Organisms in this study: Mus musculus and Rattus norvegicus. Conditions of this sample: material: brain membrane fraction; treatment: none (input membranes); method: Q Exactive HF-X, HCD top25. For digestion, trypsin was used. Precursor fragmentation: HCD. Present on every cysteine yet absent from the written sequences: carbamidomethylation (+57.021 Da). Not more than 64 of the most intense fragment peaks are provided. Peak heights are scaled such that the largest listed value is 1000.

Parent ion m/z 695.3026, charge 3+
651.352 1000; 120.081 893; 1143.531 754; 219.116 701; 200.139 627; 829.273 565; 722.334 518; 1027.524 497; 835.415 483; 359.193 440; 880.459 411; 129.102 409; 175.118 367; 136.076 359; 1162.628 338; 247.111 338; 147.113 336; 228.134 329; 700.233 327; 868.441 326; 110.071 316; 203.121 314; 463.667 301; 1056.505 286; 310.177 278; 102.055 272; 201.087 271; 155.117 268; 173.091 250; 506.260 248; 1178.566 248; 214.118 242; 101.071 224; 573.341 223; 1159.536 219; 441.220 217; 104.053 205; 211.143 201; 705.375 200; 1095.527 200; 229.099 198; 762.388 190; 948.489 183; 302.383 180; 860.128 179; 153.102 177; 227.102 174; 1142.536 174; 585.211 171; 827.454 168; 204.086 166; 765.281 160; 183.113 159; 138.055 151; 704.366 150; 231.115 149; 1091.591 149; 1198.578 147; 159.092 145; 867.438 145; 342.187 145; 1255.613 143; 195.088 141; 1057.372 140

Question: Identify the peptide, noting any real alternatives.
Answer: GHNEM[Oxidation]DEPMFTQPLMYK
Estimated probability: 99%

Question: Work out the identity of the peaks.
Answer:
147.113	y1
310.177	y2
441.220	y3
651.352	y5
880.459	y7
1027.524	y8
1255.613	y10
195.088	b2
585.211	b5
700.233	b6
829.273	b7
463.667	b8 2+
1057.372	b9
129.102	y1-H2O
762.388	y6-NH3
765.281	b7-CH4SO
342.187	PLM internal
101.071	imm. Q
102.055	imm. E
104.053	imm. M
110.071	imm. H
120.081	imm. F
136.076	imm. Y

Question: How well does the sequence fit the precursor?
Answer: Taking 695.3022 as the calculated m/z, the error equals +0.5 ppm.

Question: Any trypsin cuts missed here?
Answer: Zero.

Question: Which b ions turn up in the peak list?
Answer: b2, b5, b6, b7, b8 and b9.

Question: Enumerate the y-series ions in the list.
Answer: y1, y2, y3, y5, y7, y8 and y10.